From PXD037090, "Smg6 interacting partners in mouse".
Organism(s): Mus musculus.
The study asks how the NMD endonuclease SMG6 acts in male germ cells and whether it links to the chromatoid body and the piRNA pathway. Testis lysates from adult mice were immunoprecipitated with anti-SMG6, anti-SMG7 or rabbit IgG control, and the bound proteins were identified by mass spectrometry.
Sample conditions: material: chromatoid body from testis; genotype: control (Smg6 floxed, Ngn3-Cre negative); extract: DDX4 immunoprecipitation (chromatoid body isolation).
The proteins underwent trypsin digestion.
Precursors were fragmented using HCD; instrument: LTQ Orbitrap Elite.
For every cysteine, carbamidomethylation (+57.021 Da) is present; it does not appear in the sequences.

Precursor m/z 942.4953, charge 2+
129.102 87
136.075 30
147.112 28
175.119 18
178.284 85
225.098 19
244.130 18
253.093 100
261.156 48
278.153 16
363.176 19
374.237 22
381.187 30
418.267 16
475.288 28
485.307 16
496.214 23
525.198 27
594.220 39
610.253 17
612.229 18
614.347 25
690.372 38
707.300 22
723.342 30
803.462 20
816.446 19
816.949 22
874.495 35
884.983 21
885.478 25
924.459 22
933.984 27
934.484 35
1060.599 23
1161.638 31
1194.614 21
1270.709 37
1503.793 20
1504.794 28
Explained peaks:
* 147.112 = y1+ +K
* 261.156 = y2+ +N
* 374.237 = y3+ +L
* 475.288 = y4+ +T
* 690.372 = y6+ +SQ
* 803.462 = y7+ +L
* 874.495 = y8+ +A
* 1060.599 = y10+ +SV
* 1161.638 = y11+ +T
* 1503.793 = y14+ +DNL
* 816.446 = y15++ +K
* 884.983 = y16++ +H
* 253.093 = b2+ +DH
* 381.187 = b3+ +K
* 496.214 = b4+ +D
* 610.253 = b5+ +N
* 723.342 = b6+ +L
* 1194.614 = b11+
* 129.102 = y1-H2O+
* 244.130 = y2-NH3+
* 363.176 = b3-H2O+
* 225.098 = a2+
* 933.984 = precursor-NH3++
* 816.949 = y15++ isotope
* 885.478 = y16++ isotope
* 934.484 = precursor-NH3++ isotope
* 1504.794 = y14+ isotope
Top candidate: DHKDNLTSVALSQTLNK (0.99)
Calculated monoisotopic mass: 1882.9749 Da | Precursor mass error: +0.6 ppm | Share of listed intensity explained: 69% | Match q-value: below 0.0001 | Residues whose order the peaks leave open: S8-V9, S12-Q13